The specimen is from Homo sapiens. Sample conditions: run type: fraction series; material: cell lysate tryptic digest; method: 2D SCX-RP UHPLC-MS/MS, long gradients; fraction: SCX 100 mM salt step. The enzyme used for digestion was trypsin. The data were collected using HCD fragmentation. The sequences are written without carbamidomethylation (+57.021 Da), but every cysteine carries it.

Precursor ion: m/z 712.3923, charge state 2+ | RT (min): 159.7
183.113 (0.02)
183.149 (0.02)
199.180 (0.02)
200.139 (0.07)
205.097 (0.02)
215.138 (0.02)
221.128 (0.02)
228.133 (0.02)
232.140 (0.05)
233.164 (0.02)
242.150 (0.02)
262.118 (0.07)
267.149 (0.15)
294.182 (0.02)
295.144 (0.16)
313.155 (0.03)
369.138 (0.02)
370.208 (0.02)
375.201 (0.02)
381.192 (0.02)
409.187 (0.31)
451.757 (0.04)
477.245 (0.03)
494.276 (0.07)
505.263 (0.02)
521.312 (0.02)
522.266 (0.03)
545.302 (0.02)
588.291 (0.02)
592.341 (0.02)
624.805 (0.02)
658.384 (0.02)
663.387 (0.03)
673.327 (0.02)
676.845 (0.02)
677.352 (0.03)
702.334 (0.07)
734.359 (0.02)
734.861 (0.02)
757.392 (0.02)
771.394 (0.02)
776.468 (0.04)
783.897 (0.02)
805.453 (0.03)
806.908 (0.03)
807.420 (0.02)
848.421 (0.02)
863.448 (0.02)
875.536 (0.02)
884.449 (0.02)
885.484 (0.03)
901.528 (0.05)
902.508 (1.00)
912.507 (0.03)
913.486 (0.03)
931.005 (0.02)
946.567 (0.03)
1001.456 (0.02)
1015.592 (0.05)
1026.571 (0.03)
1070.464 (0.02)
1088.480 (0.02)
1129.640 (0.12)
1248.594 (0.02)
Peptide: FFNIPFLQLQ[Deamidated]R (confidence 50%); else FFNIPFLQ[Deamidated]LQR (confidence 50%)
Protein: Rab-like protein 6 (RABL6, Q3YEC7)
Residues: 226-236
Taxon: Homo sapiens
Neutral mass: 1422.770 Da
Explained peaks, assuming the first: int NI-CO (200.14), int NI (228.13), int LQ (242.15), int FN (262.12), a2 (267.15), b2 (295.14), int FNI (375.20), a3 (381.19), b3 (409.19), y7++ (451.76), a4 (494.28), b4 (522.27), y4 (545.30), y5 (658.38), y6 (805.45), y7-NH3 (885.48), y7 (902.51), y8 (1015.59), y9 (1129.64)